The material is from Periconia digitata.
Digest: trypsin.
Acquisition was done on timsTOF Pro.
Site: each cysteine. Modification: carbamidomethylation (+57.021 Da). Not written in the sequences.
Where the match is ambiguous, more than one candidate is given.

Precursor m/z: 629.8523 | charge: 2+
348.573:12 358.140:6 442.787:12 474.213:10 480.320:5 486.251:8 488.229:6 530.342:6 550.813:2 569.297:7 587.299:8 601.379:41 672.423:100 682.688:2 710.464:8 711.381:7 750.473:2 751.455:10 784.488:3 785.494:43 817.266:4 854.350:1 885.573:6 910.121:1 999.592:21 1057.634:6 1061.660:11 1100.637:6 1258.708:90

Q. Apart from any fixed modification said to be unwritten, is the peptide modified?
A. Modifications to report: none.

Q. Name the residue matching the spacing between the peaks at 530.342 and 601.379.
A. The spacing comes out at 71.037. That corresponds to alanine (A), residue mass 71.037.

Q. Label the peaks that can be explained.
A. 442.79 = y8++; 474.21 = b5; 530.34 = y4; 569.30 = b6-H2O; 587.30 = b6; 601.38 = y5; 672.42 = y6; 711.38 = b8-H2O; 785.49 = y7; 999.59 = y9; 1100.64 = y10; 1258.71 = parent

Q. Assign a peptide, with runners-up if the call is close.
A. {"SATDVLAALNKR": "very strong, 99%"}

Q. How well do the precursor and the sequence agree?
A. The calculated m/z equals 629.8593; accordingly, the error equals -11.2 ppm.

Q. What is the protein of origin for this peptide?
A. Probable endonuclease LCL3 (PDIGIT_LOCUS14342, A0A9W4XR30), residues 852 to 863.